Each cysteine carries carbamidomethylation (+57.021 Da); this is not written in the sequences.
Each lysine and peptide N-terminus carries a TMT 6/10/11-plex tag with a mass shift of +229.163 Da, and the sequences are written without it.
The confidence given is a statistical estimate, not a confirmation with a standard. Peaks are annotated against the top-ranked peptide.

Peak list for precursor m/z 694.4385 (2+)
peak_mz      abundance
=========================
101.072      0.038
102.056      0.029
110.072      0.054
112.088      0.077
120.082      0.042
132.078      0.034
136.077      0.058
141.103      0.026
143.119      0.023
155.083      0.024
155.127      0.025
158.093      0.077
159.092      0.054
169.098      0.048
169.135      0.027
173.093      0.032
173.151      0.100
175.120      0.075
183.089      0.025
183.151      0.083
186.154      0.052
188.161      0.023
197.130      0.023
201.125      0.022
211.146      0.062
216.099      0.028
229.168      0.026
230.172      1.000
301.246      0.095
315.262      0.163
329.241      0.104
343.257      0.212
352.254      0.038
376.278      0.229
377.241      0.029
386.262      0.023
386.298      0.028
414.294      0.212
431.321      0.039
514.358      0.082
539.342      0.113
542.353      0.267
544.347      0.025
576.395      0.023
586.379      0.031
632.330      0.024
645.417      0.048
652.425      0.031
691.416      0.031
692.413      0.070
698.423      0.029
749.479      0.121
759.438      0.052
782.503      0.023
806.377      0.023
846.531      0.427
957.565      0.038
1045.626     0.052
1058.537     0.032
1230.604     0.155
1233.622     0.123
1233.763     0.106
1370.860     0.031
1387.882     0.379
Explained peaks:
m/z 376.28: y1
m/z 539.34: y2
m/z 652.43: y3
m/z 749.48: y4
m/z 846.53: y5
m/z 1045.63: y7
m/z 343.26: b1
m/z 414.29: b2
m/z 542.35: b3
m/z 957.57: y6-NH3
m/z 315.26: a1
m/z 386.30: a2
m/z 514.36: a3
m/z 1387.88: p
m/z 101.07: Q immonium
m/z 136.08: Y immonium
m/z 230.17: whole tag
Top hit: IAQPPLYK
Estimated probability: 99%
Alternatives: none
Molecular formula: C61[13C]8H112N12[15N]2O15; Precursor mass error: -1.2 ppm; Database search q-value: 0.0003; Source protein: DNA gyrase subunit B (gyrB, Q0KFR6); Residues: 557-564; Protein's organism: Cupriavidus necator; Measured neutral mass: 1386.862 Da; Termini: one end was not made by the enzyme

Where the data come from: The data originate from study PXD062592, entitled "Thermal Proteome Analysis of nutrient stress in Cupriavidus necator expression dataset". The origin of the sample is Cupriavidus necator H16. Proteins were proteolysed with trypsin. Instrument for these spectra: Q Exactive. Multiply charged fragments may be listed at their singly charged m/z, since the data were charge-deconvoluted.